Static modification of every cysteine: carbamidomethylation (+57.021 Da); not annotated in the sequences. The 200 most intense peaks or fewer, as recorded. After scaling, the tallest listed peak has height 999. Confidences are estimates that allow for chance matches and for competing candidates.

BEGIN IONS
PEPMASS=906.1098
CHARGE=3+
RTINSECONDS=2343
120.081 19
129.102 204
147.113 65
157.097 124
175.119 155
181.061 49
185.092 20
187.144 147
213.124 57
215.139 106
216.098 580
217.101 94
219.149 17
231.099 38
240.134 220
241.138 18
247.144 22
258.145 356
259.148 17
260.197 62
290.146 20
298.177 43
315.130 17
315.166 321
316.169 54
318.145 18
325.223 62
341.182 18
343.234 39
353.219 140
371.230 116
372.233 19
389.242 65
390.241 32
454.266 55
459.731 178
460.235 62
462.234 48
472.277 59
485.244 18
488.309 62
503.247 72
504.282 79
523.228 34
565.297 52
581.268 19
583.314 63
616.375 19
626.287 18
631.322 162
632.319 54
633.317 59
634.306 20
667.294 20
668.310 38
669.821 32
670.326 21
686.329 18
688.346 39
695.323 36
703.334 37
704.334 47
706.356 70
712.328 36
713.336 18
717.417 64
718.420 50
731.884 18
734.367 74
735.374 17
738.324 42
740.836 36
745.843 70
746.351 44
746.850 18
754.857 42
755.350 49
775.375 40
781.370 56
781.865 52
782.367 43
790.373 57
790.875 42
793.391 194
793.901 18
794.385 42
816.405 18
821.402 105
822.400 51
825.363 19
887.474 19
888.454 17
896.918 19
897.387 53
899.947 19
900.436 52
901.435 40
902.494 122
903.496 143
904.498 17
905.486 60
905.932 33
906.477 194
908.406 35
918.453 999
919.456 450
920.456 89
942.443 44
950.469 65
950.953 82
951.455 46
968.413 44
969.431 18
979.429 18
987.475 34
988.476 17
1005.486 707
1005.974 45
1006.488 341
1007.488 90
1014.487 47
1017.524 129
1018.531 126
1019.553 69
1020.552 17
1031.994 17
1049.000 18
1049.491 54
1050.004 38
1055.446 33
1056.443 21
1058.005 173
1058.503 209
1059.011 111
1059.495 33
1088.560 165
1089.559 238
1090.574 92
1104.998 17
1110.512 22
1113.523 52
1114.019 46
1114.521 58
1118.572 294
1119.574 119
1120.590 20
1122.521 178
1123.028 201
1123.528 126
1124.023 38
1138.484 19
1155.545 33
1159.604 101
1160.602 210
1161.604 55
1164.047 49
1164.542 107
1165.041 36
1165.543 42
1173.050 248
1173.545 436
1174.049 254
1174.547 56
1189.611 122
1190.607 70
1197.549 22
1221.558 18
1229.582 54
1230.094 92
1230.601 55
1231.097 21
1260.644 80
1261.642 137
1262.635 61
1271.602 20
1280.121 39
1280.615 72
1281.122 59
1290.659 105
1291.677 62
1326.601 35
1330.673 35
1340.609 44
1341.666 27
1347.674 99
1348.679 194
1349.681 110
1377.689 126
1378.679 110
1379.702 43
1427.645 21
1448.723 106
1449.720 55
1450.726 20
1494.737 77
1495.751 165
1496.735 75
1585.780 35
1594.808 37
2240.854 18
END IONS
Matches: {"GVTLTESQAENHASTALSPSTETLDR at M+1": "probable, 90%"}
Elemental formula: C111H183N33O46 | Backbone bonds with an ion: 21 of 25 | Protein: Alsin (ALS2, Q96Q42) | Residues: 260-285 | Neutral mass: 2715.308 Da (M+1 peak)
Fragment ions:
* 175.119 = y1
* 290.146 = y2
* 504.282 = y4
* 633.317 = y5
* 734.367 = y6
* 821.402 = y7
* 918.453 = y8
* 459.731 = y8^2
* 1005.486 = y9
* 503.247 = y9^2
* 1118.572 = y10
* 1189.611 = y11
* 1290.659 = y12
* 1377.689 = y13
* 1448.723 = y14
* 1585.780 = y15
* 793.391 = y15^2
* 950.469 = y18^2
* 1014.487 = y19^2
* 1058.005 = y20^2
* 1122.521 = y21^2
* 1173.050 = y22^2
* 1229.582 = y23^2
* 1280.121 = y24^2
* 157.097 = b2
* 258.145 = b3
* 371.230 = b4
* 472.277 = b5
* 688.346 = b7
* 816.405 = b8
* 634.306 = b12^2
* 669.821 = b13^2
* 900.436 = y8-H2O
* 987.475 = y9-H2O
* 1005.974 = y19-NH3^2
* 1049.000 = y20-H2O^2
* 1049.491 = y20-NH3^2
* 1164.047 = y22-H2O^2
* 1164.542 = y22-NH3^2
* 1271.602 = y24-NH3^2
* 240.134 = b3-H2O
* 353.219 = b4-H2O
* 454.266 = b5-H2O
* 583.314 = b6-H2O
* 704.334 = b14-H2O^2
* 754.857 = b15-H2O^2
* 755.350 = b15-NH3^2
* 790.373 = b16-H2O^2
* 129.102 = a2
* 343.234 = a4
* 185.092 = int SP
* 187.144 = int TL-CO
* 215.139 = int TL
* 216.098 = int SQ
* 231.099 = int TE
* 298.177 = int LSP
* 315.130 = int AEN
* 217.101 = int SQ 13C
* 241.138 = b3-H2O 13C
* 259.148 = b3 13C
* 372.233 = b4 13C
* 460.235 = y8^2 13C
* 670.326 = b13^2 13C
* 735.374 = y6 13C
* 790.875 = b16-H2O^2 13C
* 822.400 = y7 13C
* 901.435 = y8-H2O 13C
* 919.456 = y8 13C
* 920.456 = y8 13C2
* 988.476 = y9-H2O 13C
* 1006.488 = y9 13C
* 1007.488 = y9 13C2
* 1058.503 = y20^2 13C
* 1059.011 = y20^2 13C2
* 1119.574 = y10 13C
* 1123.028 = y21^2 13C
* 1123.528 = y21^2 13C2
* 1124.023 = y21^2 13C3
* 1165.041 = y22-NH3^2 13C
* 1165.543 = y22-NH3^2 13C2
* 1173.545 = y22^2 13C
* 1174.049 = y22^2 13C2
* 1174.547 = y22^2 13C3
* 1190.607 = y11 13C
* 1230.094 = y23^2 13C
* 1230.601 = y23^2 13C2
* 1231.097 = y23^2 13C3
* 1280.615 = y24^2 13C
* 1281.122 = y24^2 13C2
* 1449.720 = y14 13C
* 1450.726 = y14 13C2

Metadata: Source species: Homo sapiens. Peptide fragmentation: HCD.